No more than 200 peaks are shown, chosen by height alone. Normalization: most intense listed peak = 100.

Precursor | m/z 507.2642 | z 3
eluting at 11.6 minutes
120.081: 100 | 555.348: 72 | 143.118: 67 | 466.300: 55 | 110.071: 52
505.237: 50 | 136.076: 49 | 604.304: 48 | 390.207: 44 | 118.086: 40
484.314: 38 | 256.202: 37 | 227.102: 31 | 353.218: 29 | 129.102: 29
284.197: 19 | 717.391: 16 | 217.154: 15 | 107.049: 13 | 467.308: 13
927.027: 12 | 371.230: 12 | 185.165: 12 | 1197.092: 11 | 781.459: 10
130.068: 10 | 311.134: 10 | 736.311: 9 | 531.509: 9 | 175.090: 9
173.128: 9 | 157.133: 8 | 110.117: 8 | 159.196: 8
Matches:
#1 EAQFDVLLVDSAGR, probability 45%
#2 EAQFDVLIVDSAGR, probability 45%
Interpreted peaks for the leading candidate:
120.081,Imm-F
311.134,b(3)-H2O
390.207,y(4)
505.237,y(5)
604.304,y(6)
717.391,y(7)

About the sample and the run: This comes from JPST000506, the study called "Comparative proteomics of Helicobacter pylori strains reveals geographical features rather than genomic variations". Sample details: organism: Helicobacter pylori. Cleaved with trypsin.